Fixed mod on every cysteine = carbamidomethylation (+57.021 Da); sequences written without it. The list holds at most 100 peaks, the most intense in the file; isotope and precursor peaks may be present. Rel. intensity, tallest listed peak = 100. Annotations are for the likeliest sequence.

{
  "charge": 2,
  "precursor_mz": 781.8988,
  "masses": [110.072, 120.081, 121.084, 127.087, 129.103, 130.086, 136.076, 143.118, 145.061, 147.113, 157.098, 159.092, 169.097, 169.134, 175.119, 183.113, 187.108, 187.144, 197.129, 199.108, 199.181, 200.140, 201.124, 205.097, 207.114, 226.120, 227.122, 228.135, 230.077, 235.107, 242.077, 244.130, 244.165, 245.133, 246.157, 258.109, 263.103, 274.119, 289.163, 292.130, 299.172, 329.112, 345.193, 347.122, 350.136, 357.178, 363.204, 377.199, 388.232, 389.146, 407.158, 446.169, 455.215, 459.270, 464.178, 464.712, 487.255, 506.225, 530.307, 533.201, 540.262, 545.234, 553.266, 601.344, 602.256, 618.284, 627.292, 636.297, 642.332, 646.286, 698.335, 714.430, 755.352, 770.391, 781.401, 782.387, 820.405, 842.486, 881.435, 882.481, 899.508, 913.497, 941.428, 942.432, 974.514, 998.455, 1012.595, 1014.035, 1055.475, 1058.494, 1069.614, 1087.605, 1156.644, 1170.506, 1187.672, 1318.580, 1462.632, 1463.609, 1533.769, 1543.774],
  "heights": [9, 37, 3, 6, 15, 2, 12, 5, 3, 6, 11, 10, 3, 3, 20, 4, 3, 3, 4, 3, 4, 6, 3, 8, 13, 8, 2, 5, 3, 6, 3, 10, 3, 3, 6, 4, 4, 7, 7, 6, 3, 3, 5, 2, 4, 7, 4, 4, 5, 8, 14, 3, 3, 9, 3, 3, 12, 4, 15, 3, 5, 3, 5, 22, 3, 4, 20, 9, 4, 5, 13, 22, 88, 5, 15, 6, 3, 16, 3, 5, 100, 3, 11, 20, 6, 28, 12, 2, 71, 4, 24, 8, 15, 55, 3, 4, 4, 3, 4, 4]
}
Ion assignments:
| m/z | ion |
|---|---|
| 175.119 | y1 |
| 289.163 | y2 |
| 388.232 | y3 |
| 459.270 | y4 |
| 530.307 | y5 |
| 601.344 | y6 |
| 714.430 | y7 |
| 842.486 | y8 |
| 899.508 | y9 |
| 1012.595 | y10 |
| 1069.614 | y11 |
| 1156.644 | y12 |
| 205.097 | b2 |
| 292.130 | b3 |
| 407.158 | b4 |
| 882.481 | y9-NH3 |
| 274.119 | b3-H2O |
| 389.146 | b4-H2O |
| 533.201 | b6-H2O |
| 646.286 | b7-H2O |
| 228.135 | int. GIG |
| 299.172 | int. IGQ |
| 347.122 | int. GSDS |
| 120.081 | imm F |
| 121.084 | imm F 13C |
Top hit: FGSDSGIGQLAAAVNR
ID confidence: 99%
Molecular formula: C66H107N21O23
Monoisotopic mass: 1561.7849 Da
Precursor mass error: -1.2 ppm
Explained intensity: 36%
Bonds covered: 14 of 15
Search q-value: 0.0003
Protein match: RecBCD enzyme subunit RecD (recD, A0A7H8UDK7)
Protein positions: 360-375
Neutral mass: 1561.783 Da
Order taken from the database: F1-G2

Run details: The analysed material came from Enterobacter cloacae. Sample details: strain: ATCC 23355; material: cell lysate; extract: streptavidin enrichment of click-labelled proteins. Proteolysis was carried out with trypsin. The spectra were recorded on Q Exactive Plus. Note that fragments of known charge are reported as if singly charged.